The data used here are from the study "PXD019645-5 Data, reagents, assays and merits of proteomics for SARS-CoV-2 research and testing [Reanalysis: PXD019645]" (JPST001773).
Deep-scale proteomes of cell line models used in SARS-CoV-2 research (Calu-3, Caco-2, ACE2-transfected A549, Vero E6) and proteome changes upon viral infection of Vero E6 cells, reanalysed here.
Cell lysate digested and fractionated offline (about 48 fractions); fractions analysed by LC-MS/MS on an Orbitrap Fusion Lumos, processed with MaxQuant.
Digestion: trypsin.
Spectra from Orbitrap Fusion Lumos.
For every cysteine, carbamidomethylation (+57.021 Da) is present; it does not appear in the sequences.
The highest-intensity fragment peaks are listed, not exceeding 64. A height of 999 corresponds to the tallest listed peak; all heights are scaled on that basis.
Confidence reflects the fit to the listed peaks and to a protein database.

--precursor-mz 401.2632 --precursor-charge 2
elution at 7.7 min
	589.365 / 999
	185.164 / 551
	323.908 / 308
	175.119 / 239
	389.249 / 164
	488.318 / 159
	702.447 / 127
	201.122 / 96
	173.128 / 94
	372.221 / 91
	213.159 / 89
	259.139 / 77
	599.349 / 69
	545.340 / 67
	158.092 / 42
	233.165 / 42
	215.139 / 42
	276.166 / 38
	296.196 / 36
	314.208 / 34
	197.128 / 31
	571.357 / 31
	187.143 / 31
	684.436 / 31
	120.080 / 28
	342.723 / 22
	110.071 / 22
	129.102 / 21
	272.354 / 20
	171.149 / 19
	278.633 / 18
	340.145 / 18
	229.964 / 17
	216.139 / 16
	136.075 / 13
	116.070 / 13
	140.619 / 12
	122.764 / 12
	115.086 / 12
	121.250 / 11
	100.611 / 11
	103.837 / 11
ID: VITVLTR
Reliability: 99%
PTMs: none | Intensity explained: 80% | Bond coverage: 6 of 6
Peak annotations:
	589.365 / 999 = y5
	185.164 / 551 = a2
	323.908 / 308 = ?
	175.119 / 239 = y1
	389.249 / 164 = y3
	488.318 / 159 = y4
	702.447 / 127 = y6
	201.122 / 96 = int. TV
	173.128 / 94 = int. TV-CO
	372.221 / 91 = y3-NH3
	213.159 / 89 = b2
	259.139 / 77 = y2-NH3
	599.349 / 69 = ?
	545.340 / 67 = ?
	158.092 / 42 = y1-NH3
	233.165 / 42 = ?
	215.139 / 42 = int. IT
	276.166 / 38 = y2
	296.196 / 36 = b3-H2O
	314.208 / 34 = b3
	197.128 / 31 = int. IT-H2O
	571.357 / 31 = y5-H2O
	187.143 / 31 = int. IT-CO
	684.436 / 31 = y6-H2O
	120.080 / 28 = ?
	342.723 / 22 = y6-H2O(2+)
	110.071 / 22 = ?
	129.102 / 21 = ?
	272.354 / 20 = ?
	171.149 / 19 = ?
	278.633 / 18 = ?
	340.145 / 18 = ?
	229.964 / 17 = ?
	216.139 / 16 = ?
	136.075 / 13 = ?
	116.070 / 13 = ?
	140.619 / 12 = ?
	122.764 / 12 = ?
	115.086 / 12 = ?
	121.250 / 11 = ?
	100.611 / 11 = ?
	103.837 / 11 = ?